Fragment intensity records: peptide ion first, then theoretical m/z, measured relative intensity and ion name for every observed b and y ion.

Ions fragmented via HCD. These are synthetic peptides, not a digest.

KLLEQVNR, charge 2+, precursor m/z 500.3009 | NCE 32
[758.416,100] = y6 | [871.500,60] = y7 | [645.331,36] = y5 | [516.289,18] = y4 | [242.186,8] = b2 | [175.119,6] = y1 | [388.230,6] = y3 | [355.270,5] = b3 | [289.162,4] = y2 | [484.313,1] = b4 |
[711.440,1] = b6

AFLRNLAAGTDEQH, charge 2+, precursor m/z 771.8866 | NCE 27
[156.077,100] = y1 | [1387.696,58] = b13 | [786.462,29] = b7 | [1130.595,29] = b11 | [1259.638,29] = b12 | [857.499,24] = b8 | [757.311,21] = y7 | [686.274,20] = y6 | [413.178,15] = y3 | [284.135,14] = y2 |
[715.425,14] = b6 | [828.348,10] = y8 | [528.205,9] = y4 | [1015.568,9] = b10 | [914.521,7] = b9 | [662.834,6] = y12++ | [488.298,5] = b4 | [629.253,4] = y5 | [630.323,4] = b12++ | [219.113,3] = b2 |
[565.801,3] = b11++ | [602.341,3] = b5 | [694.352,3] = b13++ | [1055.475,3] = y10 | [606.292,2] = y11++ | [736.368,2] = y13++ | [941.432,2] = y9 | [1211.576,2] = y11

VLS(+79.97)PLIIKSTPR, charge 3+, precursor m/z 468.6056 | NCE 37
[701.430,100] = y6 | [814.515,92] = y7 | [588.346,80] = y5 | [460.251,62] = y4 | [927.599,23] = y8 | [175.119,18] = y1 | [512.829,15] = y9++ | [272.172,12] = y2 | [407.761,11] = y7++ | [213.160,10] = b2 |
[464.303,7] = y8++ | [373.219,6] = y3 | [1024.651,5] = y9 | [351.219,4] = y6++ | [294.677,3] = y5++ | [380.158,3] = b3

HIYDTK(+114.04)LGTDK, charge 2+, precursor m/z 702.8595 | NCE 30
[1154.569,100] = y9 | [251.150,73] = b2 | [876.479,22] = y7 | [533.293,20] = y5 | [420.209,18] = y4 | [1267.653,18] = y10 | [991.505,16] = y8 | [147.113,11] = y1 | [529.241,9] = b4 | [262.140,7] = y2 |
[414.214,6] = b3 | [985.510,6] = b7 | [363.187,5] = y3 | [872.426,4] = b6

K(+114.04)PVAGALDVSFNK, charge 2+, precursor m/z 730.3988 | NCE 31
[439.266,100] = b3 | [1021.531,96] = y10 | [950.494,72] = y9 | [1217.652,69] = y12 | [510.303,49] = b4 | [1120.600,49] = y11 | [495.256,46] = y4 | [261.156,45] = y2 | [340.198,40] = b2 | [594.325,34] = y5 |
[866.473,31] = b8 | [609.330,30] = y12++ | [408.224,23] = y3 | [965.541,22] = b9 | [709.352,20] = y6 | [147.113,17] = y1 | [638.362,15] = b6 | [822.436,14] = y7 | [1052.573,14] = b10 | [1199.642,14] = b11 |
[751.446,13] = b7 | [893.473,12] = y8 | [567.325,9] = b5 | [483.274,5] = b9++ | [526.790,5] = b10++ | [1313.685,5] = b12 | [433.740,4] = b8++ | [600.325,3] = b11++

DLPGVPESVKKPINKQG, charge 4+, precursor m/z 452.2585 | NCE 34
[662.883,100] = y12++ | [442.258,85] = y12+++ | [229.118,57] = b2 | [656.373,41] = y6 | [526.638,35] = y15+++ | [204.098,26] = y2 | [549.835,26] = y10++ | [328.690,20] = y6++ | [366.893,20] = y10+++ | [332.193,17] = y3 |
[446.236,17] = y4 | [456.785,17] = y8++ | [740.928,13] = y14++ | [614.356,11] = y11++ | [784.468,11] = y7 | [392.737,9] = y7++ | [475.280,6] = y13+++ | [506.319,6] = y9++ | [712.417,6] = y13++ | [337.882,4] = y9+++ |
[559.320,4] = y5 | [912.562,4] = y8 | [280.164,2] = y5++ | [383.193,2] = b4 | [624.353,2] = b12++ | [1098.663,2] = y10

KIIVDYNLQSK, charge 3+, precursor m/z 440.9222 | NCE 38
[147.113,100] = y1 | [234.145,91] = y2 | [355.270,50] = b3 | [475.287,45] = y4 | [569.366,41] = b5 | [242.186,27] = b2 | [589.330,23] = y5 | [362.203,18] = y3 | [454.339,18] = b4 | [846.472,9] = b7

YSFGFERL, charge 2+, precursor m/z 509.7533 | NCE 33
[621.336,100] = y5 | [768.404,99] = y6 | [855.436,79] = y7 | [251.103,25] = b2 | [564.314,22] = y4 | [132.102,15] = y1 | [417.246,10] = y3 | [288.203,8] = y2 | [384.706,6] = y6++ | [455.193,1] = b4

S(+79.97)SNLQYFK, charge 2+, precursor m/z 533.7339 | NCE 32
[698.387,100] = y5 | [457.245,54] = y3 | [147.113,50] = y1 | [294.181,41] = y2 | [585.303,36] = y4 | [812.430,17] = y6 | [899.462,8] = y7 | [369.081,6] = b3 | [255.038,2] = b2 | [349.697,2] = y5++ |
[482.165,2] = b4

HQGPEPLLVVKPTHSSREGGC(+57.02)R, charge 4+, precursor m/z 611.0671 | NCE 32
[622.283,100] = y11++ | [785.399,55] = y14++ | [735.865,52] = y13++ | [686.331,38] = y12++ | [841.941,30] = y15++ | [759.378,25] = b7 | [947.010,23] = y17++ | [872.462,22] = b8 | [631.676,20] = y17+++ | [266.125,18] = b2 |
[549.242,18] = b5 | [726.048,18] = y20+++ | [971.531,15] = b9 | [561.630,12] = y15+++ | [323.651,10] = b6++ | [1070.599,8] = b10 | [457.890,7] = y12+++ | [175.119,5] = y1 | [599.325,5] = y16+++ | [490.913,3] = y13+++

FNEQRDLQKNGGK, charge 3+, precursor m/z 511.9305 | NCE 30
[636.836,100] = y11++ | [693.858,78] = y12++ | [261.156,55] = y3 | [503.294,51] = y5 | [262.119,41] = b2 | [572.315,19] = y10++ | [204.134,14] = y2 | [790.348,12] = b6 | [147.113,11] = y1 | [391.161,11] = b3 |
[631.352,9] = y6 | [508.286,8] = y9++ | [1031.490,7] = b8